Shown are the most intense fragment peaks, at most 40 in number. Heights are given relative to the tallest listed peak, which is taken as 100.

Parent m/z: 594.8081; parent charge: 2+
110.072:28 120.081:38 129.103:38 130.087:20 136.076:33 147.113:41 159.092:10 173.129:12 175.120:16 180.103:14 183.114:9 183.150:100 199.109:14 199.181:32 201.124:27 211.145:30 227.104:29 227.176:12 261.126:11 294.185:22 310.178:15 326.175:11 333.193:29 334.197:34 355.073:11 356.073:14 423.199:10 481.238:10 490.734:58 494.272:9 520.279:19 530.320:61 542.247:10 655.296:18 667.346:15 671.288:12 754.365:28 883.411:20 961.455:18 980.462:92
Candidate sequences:
  VEGHVFPEFK - 0.99
Elemental formula: C57H81N13O15 | Mass error: +3.5 ppm | Bond coverage: 5 of 9 | From protein: Hepatocyte growth factor-regulated tyrosine kinase substrate (HGS, O14964) | Residues: 137-146 | Residues whose order the peaks leave open: V1-H4, P7-E8
Matched peaks: imm H at 110.072, imm F at 120.081, y(1)-H2O+ at 129.103, y(1)-NH3+ at 130.087, y(1)+ at 147.113, a(2)+ at 201.124, y(2)+ at 294.185, b(4)+ at 423.199, y(4)+ at 520.279, y(5)+ at 667.346

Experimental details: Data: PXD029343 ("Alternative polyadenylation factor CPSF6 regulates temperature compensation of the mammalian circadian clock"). Species sampled: Homo sapiens. Conditions of this sample: strain: U-2 OS; material: cells. Digest: trypsin. Measured on Q Exactive HF (HCD).